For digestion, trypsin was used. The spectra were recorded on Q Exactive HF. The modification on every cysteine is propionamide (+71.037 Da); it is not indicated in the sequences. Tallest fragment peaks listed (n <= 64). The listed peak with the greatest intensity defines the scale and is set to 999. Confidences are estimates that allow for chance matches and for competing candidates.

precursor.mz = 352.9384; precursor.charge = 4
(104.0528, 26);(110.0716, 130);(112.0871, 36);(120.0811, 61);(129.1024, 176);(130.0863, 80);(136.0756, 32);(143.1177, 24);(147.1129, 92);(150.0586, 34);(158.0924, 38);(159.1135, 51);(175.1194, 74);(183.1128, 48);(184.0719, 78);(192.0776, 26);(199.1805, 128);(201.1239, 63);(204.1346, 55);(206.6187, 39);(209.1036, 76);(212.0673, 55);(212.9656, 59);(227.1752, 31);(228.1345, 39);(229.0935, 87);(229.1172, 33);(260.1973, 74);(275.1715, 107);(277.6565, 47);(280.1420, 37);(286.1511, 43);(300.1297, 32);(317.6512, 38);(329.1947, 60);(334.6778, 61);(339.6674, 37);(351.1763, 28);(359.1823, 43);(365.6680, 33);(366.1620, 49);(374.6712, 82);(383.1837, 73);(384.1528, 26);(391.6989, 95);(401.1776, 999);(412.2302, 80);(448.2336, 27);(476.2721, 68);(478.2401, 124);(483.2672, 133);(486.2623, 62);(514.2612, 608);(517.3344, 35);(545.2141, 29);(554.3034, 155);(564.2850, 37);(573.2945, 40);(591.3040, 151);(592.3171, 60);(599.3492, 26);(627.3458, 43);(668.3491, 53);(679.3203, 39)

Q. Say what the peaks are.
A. 110.0716 [Imm-H], 112.0871 [Imm-R-NH3], 129.1024 [y(1)-H2O], 130.0863 [y(1)-NH3], 147.1129 [y(1)], 199.1805 [LL-CO internal], 201.1239 [DL-CO internal], 204.1346 [y(2)], 206.6187 [y(4)++], 209.1036 [AH internal], 227.1752 [LL internal], 228.1345 [LN internal], 229.0935 [NN internal], 229.1172 [DL internal], 275.1715 [y(3)], 277.6565 [y(6)++], 280.1420 [AAH internal], 286.1511 [b(2)], 300.1297 [NNA internal], 334.6778 [y(7)++], 351.1763 [AAHA internal], 383.1837 [y(8)-NH3++], 384.1528 [b(3)-NH3], 391.6989 [y(8)++], 401.1776 [b(3)], 412.2302 [y(4)], 483.2672 [y(5)], 514.2612 [b(4)], 554.3034 [y(6)], 599.3492 [a(5)], 627.3458 [b(5)], 668.3491 [y(7)]

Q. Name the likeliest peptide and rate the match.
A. {"REDLLNNAAHAGK": "high"}

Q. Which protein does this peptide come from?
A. 4-aminobutyrate aminotransferase, mitochondrial (ABAT, Q9BGI0), residues 401 to 413.

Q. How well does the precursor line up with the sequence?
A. Calculated m/z: 352.9377; error: +1.9 ppm.